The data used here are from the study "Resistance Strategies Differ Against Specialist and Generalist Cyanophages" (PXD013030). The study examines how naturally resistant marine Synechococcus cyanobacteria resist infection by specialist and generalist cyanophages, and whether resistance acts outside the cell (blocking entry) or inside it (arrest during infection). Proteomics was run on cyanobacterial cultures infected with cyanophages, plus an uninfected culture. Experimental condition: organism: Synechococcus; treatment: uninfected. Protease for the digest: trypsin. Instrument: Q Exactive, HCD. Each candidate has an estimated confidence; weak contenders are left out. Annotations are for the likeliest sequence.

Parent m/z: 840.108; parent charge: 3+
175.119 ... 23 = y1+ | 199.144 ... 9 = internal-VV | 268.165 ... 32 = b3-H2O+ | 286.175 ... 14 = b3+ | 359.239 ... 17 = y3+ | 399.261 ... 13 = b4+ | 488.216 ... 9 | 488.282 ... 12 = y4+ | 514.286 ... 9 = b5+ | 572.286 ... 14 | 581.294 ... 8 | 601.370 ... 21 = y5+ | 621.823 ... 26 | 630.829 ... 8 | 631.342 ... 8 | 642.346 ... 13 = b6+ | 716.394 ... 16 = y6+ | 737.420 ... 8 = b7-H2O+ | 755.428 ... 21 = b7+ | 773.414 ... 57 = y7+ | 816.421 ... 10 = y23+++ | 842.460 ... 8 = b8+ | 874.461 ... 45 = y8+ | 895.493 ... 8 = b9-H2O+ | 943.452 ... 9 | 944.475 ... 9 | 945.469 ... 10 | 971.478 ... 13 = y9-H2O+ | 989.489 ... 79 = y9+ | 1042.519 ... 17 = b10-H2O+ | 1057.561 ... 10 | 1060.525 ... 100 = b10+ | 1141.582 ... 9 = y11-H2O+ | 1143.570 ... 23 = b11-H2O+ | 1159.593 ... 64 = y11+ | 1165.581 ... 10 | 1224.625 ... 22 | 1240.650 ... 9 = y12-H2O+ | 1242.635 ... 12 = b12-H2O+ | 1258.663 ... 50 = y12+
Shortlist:
#1 ATLLDQLSAM[Oxidation]TVVVADTGDLEAIR	very high
Elemental formula: C107H184N28O39S
Bonds covered: 18 of 23
Order not shown by the fragments: T2-L3, A9-M10, T11-V12, V14-A15, A22-I23